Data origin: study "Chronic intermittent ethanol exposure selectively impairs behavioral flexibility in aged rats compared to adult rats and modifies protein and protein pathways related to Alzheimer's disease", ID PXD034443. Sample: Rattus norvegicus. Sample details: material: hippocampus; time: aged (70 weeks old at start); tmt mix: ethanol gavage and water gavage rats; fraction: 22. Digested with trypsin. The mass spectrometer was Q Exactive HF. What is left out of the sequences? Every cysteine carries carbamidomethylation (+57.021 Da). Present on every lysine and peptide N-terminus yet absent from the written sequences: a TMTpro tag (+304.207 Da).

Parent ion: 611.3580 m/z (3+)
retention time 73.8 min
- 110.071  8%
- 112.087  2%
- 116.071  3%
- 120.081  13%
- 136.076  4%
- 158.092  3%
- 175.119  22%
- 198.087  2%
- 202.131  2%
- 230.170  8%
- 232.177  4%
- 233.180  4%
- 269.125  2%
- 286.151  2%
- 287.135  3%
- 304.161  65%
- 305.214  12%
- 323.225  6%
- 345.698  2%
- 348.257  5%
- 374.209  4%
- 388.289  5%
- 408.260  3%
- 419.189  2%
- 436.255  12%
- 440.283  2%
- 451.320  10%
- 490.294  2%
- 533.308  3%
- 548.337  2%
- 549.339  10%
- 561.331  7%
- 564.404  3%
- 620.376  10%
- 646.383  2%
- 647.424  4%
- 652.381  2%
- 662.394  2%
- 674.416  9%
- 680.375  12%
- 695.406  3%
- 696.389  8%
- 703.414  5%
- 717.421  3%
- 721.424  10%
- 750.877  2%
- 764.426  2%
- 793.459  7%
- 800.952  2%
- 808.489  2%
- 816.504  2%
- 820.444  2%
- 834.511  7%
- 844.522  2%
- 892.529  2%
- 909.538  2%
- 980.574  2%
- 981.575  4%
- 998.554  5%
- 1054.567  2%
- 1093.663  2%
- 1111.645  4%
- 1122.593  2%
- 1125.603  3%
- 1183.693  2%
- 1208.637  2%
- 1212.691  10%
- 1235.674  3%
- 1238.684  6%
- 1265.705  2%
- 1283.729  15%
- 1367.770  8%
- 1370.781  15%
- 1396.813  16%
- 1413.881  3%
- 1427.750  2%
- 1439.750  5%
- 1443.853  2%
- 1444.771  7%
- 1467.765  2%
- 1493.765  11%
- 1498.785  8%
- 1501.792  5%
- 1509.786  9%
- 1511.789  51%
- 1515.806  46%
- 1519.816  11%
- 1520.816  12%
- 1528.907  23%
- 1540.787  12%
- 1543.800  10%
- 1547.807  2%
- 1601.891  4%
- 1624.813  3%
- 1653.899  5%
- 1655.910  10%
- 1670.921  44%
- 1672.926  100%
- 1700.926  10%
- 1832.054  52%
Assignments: 175.119 (y1 +R), 304.161 (y2 +E), 419.189 (y3 +D), 998.554 (y5 +FK), 1111.645 (y6 +L), 1212.691 (y7 +T), 1283.729 (y8 +A), 1396.813 (y9 +L), 436.255 (b1 +M), 549.339 (b2 +L), 620.376 (b3 +A), 721.424 (b4 +T), 834.511 (b5 +L), 981.575 (b6 +F), 1413.881 (b7 +K), 1528.907 (b8 +D), 158.092 (y1-17), 286.151 (y2-18), 287.135 (y2-17), 703.414 (b4-18), 816.504 (b5-18), 408.260 (a1), 1832.054 (precursor), 695.406 (int FKD), 808.489 (int LFKD), 112.087 (imm R-17), 120.081 (imm F), 305.214 (tag ion)
Sequences that fit:
- MLATLFKDER 0.99
Molecular formula: C70[13C]14H140N16[15N]4O22S; Mass error: -0.1 ppm; Intensity explained: 36%; From protein: COP9 signalosome complex subunit 4 (Cops4, Q68FS2); Position in protein: 245-254; Organism: Rattus norvegicus